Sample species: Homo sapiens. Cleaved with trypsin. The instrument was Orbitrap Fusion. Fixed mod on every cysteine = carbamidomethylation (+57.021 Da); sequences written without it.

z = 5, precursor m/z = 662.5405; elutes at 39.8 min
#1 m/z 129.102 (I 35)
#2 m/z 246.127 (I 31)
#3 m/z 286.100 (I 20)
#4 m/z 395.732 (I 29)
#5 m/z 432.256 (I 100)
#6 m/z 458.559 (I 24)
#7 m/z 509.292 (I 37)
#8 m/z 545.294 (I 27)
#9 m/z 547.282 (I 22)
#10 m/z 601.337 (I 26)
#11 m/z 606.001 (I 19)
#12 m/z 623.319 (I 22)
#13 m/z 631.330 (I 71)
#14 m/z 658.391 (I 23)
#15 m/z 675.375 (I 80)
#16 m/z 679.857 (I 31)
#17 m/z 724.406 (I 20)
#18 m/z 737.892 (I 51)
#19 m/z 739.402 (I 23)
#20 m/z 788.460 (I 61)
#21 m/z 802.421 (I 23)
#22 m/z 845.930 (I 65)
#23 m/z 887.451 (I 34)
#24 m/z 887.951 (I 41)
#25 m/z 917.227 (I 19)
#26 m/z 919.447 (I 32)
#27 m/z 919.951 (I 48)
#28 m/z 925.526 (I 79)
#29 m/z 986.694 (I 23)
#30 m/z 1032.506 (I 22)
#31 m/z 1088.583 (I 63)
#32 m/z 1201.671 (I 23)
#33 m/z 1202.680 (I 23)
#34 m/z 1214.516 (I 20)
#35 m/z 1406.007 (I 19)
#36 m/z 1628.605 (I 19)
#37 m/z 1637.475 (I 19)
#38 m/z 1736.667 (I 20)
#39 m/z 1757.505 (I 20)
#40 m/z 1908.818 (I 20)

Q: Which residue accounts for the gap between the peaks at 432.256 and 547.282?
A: They sit 115.026 apart, and that matches aspartate (D) (residue mass 115.027).

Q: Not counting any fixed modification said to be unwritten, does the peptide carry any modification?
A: Yes, this peptide carries oxidation on M14.

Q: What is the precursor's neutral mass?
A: In daltons, 3307.666, from (m/z − 1.00728) × 5.

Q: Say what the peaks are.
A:
- 395.732: b7^2
- 432.256: y4
- 509.292: b9^2
- 547.282: y5
- 601.337: y10^2
- 631.330: b11^2
- 675.375: y6
- 679.857: b12^2
- 737.892: y12^2
- 788.460: y7
- 802.421: y13^2
- 845.930: y14^2
- 887.451: y15-CH4SO^2
- 887.951: y15-CH4SO^2 isotope
- 919.447: y15^2
- 919.951: y15^2 isotope
- 925.526: y8
- 1088.583: y9
- 1201.671: y10
- 1202.680: y10 isotope

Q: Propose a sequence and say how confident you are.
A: {"KTPHLVNLNEDPLM[Oxidation]SECLLYHIKDGVTR": 0.99}

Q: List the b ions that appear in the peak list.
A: b7, b9, b11 and b12.

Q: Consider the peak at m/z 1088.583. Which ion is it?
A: m/z 1088.583 represents y9, namely the last 9 residues (YHIKDGVTR), charge 1+.

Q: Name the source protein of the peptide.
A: Kinesin-like protein KIF1C (KIF1C, O43896), residues 497 to 524.